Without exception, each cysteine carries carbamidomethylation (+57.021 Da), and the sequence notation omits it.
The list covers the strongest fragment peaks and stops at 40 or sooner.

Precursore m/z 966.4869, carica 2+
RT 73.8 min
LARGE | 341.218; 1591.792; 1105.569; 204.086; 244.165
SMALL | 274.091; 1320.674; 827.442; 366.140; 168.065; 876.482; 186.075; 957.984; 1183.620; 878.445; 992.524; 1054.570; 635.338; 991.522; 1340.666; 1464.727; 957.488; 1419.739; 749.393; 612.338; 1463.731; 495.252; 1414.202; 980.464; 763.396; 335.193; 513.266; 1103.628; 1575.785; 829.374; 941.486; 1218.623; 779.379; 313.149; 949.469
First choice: [Gln->pyro-Glu]-QTKPEFDQVLQGTAASTK, probability 90%
Modified residues: cyclisation to pyroglutamate on the N-terminus; Molecular formula: C84H134N22O30; Precursor error: -2.3 ppm; Explained intensity: 19%; Backbone bonds with an ion: 7 of 17; Order not shown by the fragments: Q1-K3, P4-F6, Q8-V9, G12-A15, S16-K18
Labelled peaks:
335.193  y3
635.338  y7
763.396  y8
829.374  b7
876.482  y9
957.488  p-H2O++
957.984  p-NH3++
1218.623  y12
1591.792  y15
Further peaks fit a co-eluting peptide: SPAGSIVHELNPNFQPPK/2 at m/z 966.50, with y2 244.165, b4 313.149, y3 341.218, b6 513.266, b7 612.338, b8 749.393, y7 827.442, y8 941.486, b10 991.522, y9 1054.570, b11 1105.569, y10 1183.620, y11 1320.674, y12 1419.739, b14 1463.731

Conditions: Sample source (organism): Homo sapiens. Experimental condition: material: retinal pigment epithelium, organelle-enriched fraction; clinical group: early AMD (Minnesota Grading System stage 2). Proteins were digested with trypsin. Mass spectrometer: Orbitrap Fusion Lumos.